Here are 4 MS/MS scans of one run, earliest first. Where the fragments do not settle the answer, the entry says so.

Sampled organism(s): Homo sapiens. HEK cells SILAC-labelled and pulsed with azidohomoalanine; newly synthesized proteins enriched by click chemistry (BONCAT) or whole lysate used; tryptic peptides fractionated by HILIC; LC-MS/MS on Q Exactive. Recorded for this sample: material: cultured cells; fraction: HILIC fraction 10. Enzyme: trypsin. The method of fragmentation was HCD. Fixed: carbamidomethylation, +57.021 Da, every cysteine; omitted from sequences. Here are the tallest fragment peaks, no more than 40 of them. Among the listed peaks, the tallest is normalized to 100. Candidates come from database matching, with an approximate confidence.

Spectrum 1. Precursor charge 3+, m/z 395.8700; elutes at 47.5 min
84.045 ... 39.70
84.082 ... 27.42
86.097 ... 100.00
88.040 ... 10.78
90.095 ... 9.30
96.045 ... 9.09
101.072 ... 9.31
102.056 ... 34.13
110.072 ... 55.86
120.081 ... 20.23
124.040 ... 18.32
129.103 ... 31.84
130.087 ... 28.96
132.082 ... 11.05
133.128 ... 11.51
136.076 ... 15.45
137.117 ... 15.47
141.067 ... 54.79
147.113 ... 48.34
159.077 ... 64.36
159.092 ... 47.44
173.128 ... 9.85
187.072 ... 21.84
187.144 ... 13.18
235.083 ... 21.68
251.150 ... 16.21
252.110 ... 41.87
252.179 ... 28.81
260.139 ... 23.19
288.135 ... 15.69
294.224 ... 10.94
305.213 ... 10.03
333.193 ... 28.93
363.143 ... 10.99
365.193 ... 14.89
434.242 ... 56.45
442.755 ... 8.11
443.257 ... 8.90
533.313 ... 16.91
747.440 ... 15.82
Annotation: imm. E-H2O 84.045, imm. K-NH3 84.082, imm. L/I 86.097, imm. E 102.056, imm. H 110.072, y1-H2O 129.103, y1-NH3 130.087, y1 147.113, a2 159.077, imm. W 159.092, b2 187.072, int(HL) 251.150, int(TW-CO) 260.139, int(TW) 288.135, y2 333.193, y3 434.242, y7^2+ 442.755, y7^2+ 13C 443.257, y4 533.313, y6 747.440
Best hit: GEN(deam)HLTVTWK
Est. probability: 98%
Protein: Transcription elongation factor SPT6 (SUPT6H, Q7KZ85)
Protein's organism: Homo sapiens
Residues whose order the peaks leave open: G1-E2, L5-T6

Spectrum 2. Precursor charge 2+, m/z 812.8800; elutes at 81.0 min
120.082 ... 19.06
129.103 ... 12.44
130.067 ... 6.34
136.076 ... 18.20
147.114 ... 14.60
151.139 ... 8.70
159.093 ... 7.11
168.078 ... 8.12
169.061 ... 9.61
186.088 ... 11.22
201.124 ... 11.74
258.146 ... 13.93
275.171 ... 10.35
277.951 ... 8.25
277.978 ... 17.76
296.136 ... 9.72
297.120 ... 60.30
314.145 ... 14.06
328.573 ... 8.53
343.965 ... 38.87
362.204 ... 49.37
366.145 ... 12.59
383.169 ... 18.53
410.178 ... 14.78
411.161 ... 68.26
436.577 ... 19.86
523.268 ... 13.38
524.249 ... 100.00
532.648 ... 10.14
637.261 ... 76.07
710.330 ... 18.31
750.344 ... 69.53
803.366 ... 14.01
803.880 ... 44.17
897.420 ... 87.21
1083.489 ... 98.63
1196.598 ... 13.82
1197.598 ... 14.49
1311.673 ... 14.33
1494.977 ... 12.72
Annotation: imm. F 120.082, y1-H2O 129.103, y1 147.114, imm. W 159.093, b2-H2O 168.078, b2-NH3 169.061, b2 186.088, y2-NH3 258.146, y2 275.171, b3-H2O 296.136, b3-NH3 297.120, b3 314.145, y3 362.204, b4-H2O 410.178, b4-NH3 411.161, b5-H2O 523.268, b5-NH3 524.249, y5 637.261, b6-NH3 710.330, y6 750.344, prec-H2O^2+ 803.366, prec-NH3^2+ 803.880, y7 897.420, y8 1083.489, y9 1196.598, y9 13C 1197.598
Best hit: QGQNLWFLCDSQK selected as M+1
Est. probability: 90%
Protein: Tyrosine-protein kinase BAZ1B (BAZ1B, Q9UIG0)
Protein's organism: Homo sapiens
Residues whose order the peaks leave open: Q1-G2, C9-D10

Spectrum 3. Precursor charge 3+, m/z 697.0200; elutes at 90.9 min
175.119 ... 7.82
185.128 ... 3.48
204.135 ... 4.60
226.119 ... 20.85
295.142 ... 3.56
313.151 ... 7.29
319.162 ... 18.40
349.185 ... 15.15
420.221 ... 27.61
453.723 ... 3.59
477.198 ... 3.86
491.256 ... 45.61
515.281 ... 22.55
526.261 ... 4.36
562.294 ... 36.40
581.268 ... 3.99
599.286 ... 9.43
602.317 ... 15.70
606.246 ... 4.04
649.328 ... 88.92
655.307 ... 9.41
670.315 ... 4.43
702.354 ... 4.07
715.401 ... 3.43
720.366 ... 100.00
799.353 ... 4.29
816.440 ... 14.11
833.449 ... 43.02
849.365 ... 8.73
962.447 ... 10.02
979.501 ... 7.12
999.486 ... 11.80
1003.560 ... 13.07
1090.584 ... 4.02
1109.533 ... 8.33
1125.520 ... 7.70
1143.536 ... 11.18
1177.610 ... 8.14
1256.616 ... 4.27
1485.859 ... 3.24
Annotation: y1 175.119, int(LA) 185.128, int(PQ) 226.119, int(SPQ-H2O) 295.142, int(SPQ) 313.151, y3 349.185, y4 420.221, y5 491.256, int(PQSAAA) 526.261, y6 562.294, b7-H2O 581.268, b7 599.286, y7 649.328, b8 670.315, y8-H2O 702.354, y8 720.366, b9 799.353, y9 833.449, b11 999.486, y11 1003.560, y12 1090.584, b13-H2O 1125.520, b13 1143.536, y13 1177.610, b14 1256.616
Best hit: GSPQSAAAELSSGLLASAAASSR
Est. probability: 99%
Protein: Forkhead box protein C1 (FOXC1, Q12948)
Protein's organism: Homo sapiens
Residues whose order the peaks leave open: G1-A7

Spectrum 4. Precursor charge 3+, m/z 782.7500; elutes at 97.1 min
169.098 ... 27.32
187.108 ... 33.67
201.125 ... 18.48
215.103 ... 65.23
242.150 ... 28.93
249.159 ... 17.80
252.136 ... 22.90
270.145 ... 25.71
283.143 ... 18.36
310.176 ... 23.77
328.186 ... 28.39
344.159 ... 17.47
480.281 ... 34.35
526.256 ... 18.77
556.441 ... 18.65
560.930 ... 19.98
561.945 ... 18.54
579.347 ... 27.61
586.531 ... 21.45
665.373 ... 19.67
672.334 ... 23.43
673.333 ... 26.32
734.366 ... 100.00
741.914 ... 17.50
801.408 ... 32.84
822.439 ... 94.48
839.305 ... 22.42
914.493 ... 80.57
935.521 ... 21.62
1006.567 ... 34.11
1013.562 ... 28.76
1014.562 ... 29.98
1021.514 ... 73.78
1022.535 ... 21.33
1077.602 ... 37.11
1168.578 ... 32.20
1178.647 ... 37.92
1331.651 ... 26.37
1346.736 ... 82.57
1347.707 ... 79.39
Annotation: a2 187.108, b2 215.103, int(PAT-H2O) 252.136, int(PAT) 270.145, y2 310.176, b3 328.186, int(ASGQ) 344.159, y4 480.281, b5-NH3 526.256, y5 579.347, y7 822.439, y8 935.521, y9 1006.567, y10 1077.602, y11 1178.647, y13 1346.736
Best hit: DVLQSASGQLPATAALNEVGIYK selected as M+1
Est. probability: 40%
Other candidates: DVLQ(deam)SASGQLPATAALNEVGIYK [40%]; DVLQSASGQ(deam)LPATAALNEVGIYK [10%]
Protein: RAD50-interacting protein 1 (RINT1, Q6NUQ1)
Protein's organism: Homo sapiens